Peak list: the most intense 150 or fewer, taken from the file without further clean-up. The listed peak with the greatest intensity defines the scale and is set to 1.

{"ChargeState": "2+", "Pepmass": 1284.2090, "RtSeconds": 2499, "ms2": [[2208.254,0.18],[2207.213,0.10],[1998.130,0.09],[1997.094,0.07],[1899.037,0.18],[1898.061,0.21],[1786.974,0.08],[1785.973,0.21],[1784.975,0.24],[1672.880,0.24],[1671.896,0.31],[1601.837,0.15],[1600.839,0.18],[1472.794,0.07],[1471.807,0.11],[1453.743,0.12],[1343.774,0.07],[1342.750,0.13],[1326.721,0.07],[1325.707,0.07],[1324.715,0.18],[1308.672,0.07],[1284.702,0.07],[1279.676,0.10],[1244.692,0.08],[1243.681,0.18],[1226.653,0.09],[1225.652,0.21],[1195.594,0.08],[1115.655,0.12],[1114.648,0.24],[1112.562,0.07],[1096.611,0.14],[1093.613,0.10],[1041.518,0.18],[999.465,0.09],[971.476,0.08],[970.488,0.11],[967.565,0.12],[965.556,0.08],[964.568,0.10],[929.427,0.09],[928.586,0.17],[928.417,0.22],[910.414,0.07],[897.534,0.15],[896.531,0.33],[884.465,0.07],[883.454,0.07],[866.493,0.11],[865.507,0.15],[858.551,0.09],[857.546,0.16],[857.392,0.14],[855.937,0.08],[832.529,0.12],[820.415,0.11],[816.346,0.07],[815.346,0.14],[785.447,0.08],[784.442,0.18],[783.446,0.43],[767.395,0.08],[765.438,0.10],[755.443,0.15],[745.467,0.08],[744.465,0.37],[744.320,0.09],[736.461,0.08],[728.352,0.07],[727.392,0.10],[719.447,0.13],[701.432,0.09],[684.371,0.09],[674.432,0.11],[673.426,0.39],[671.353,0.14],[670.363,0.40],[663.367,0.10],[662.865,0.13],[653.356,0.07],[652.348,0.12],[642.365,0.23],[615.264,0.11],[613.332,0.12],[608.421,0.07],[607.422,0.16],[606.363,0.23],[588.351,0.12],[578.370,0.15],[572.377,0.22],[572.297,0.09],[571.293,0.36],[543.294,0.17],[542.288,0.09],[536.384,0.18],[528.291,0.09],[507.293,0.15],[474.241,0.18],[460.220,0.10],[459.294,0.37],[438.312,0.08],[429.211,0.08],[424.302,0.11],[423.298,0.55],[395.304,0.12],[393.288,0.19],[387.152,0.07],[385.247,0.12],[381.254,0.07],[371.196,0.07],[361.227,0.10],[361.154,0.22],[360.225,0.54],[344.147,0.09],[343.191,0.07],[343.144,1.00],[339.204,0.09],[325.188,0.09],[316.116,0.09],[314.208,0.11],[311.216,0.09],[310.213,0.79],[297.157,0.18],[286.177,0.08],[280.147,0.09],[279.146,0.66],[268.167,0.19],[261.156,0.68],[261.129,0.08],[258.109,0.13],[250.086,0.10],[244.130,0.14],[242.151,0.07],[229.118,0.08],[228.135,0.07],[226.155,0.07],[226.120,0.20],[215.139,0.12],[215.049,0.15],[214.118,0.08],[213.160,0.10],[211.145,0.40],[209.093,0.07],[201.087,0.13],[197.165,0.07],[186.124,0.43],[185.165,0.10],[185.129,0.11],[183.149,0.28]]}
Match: (+27.99)-M(+15.99)GKPLVIIAEEVEGEALATLVVNK
Certainty: 0.40
Precursor neutral mass: 2566.403 Da
What each peak is: int. PL-CO at 183.149; int. IA at 185.129; int. LV-CO at 185.165; int. GK at 186.124; int. AE at 201.087; int. PL at 211.145; int. LV at 213.160; int. VN at 214.118; b2-H2O at 215.049; int. TL at 215.139; int. KP at 226.155; int. EV at 229.118; y2-NH3 at 244.130; int. GEA at 258.109; y2 at 261.156; int. LAT-H2O at 268.167; int. LAT at 286.177; b3-CH4SO at 297.157; int. PLV at 310.213; int. PLV M+1 at 311.216; int. TLV at 314.208; int. EGE at 316.116; b3-H2O at 343.144; b3-H2O M+1 at 344.147; y3 at 360.225; b3 at 361.154; y3 M+1 at 361.227; int. GEAL at 371.196; int. ATLV at 385.247; int. EGEA at 387.152; int. PLVI at 423.298; int. PLVI M+1 at 424.302; int. KPLV at 438.312; y4 at 459.294; b5-CH4SO at 507.293; int. PLVII at 536.384; a5 at 543.294; b5 at 571.293; b5 M+1 at 572.297; y5 at 572.377; b6-CH4SO at 606.363; int. PLVIIA at 607.422; int. PLVIIA M+1 at 608.421; a6 at 642.365; b6-H2O at 652.348; b6-H2O M+1 at 653.356; b12++ at 662.865; b12++ M+1 at 663.367; b6 at 670.363; y6 at 673.426; y6 M+1 at 674.432; b7-CH4SO at 719.447; b13++ at 727.392; y7 at 744.465; y7 M+1 at 745.467; b7-H2O at 765.438; b7 at 783.446; b15++ at 820.415; b8-CH4SO at 832.529; b16++ at 855.937; y8 at 857.546; y8 M+1 at 858.551; y17-NH3++ at 884.465; b8 at 896.531; b8 M+1 at 897.534; y9 at 928.586; b9 at 967.565; b10 at 1096.611; y11 at 1114.648; y11 M+1 at 1115.655; b11 at 1225.652; b11 M+1 at 1226.653; y12 at 1243.681; y12 M+1 at 1244.692; b12 at 1324.715; b12 M+1 at 1325.707; b12 M+2 at 1326.721; y13 at 1342.750; y14 at 1471.807; y15 at 1600.839; y15 M+1 at 1601.837; y16 at 1671.896; y17 at 1784.975; y17 M+1 at 1785.973; y17 M+2 at 1786.974; y18 at 1898.061; y19 at 1997.094

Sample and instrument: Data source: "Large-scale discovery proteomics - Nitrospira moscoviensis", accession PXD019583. The analysed material came from Nitrospira moscoviensis. Conditions of this sample: strain: M-1; genome: NZ_CP011801.1; material: cells; medium: NOB mineral salts medium with nitrite; setting: membrane bioreactor, steady state; extract: membrane protein fraction (DDM solubilised). Protein cleavage by trypsin. Analysis was carried out on Q Exactive.